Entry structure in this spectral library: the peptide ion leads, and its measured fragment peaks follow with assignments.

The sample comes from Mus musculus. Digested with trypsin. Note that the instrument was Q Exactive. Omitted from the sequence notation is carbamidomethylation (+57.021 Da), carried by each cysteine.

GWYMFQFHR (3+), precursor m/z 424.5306
91.055 3
101.071 9 Q immonium
104.053 12 M immonium
110.072 8 H immonium
112.087 2 R-NH3 immonium
119.050 2
120.081 37 F immonium
123.055 2
129.102 3
130.065 10
132.081 100
136.076 89 Y immonium
136.086 3
147.044 2
159.092 15 W immonium
165.102 5
169.076 5
170.059 10
171.091 6
173.128 16
174.091 3
175.119 41 y1
187.087 61
193.065 2
198.103 3
199.087 14
201.124 2
206.099 2
207.081 10
216.113 96 a2
219.113 88
226.098 2 b2-H2O
227.023 3
234.100 3
244.108 55 b2
247.107 3
251.121 17
267.116 69 int YM-CO
276.133 12 int FQ
278.121 4
285.133 2 int FH
295.111 19 int YM
295.148 4 y2-NH3
312.178 19 y2
322.157 2
327.884 3
336.167 5
342.652 2
345.855 6
350.171 2
362.149 2
367.691 17 y5^2+
407.172 7 b3
408.170 2
433.210 11 y6^2+
442.223 3 y3-NH3
459.247 33 y3
514.745 2 y7^2+
570.278 10 y4-NH3
587.305 36 y4
647.366 11
717.346 7 y5-NH3
734.373 75 y5
865.410 22 y6
Chance of being right: 0.99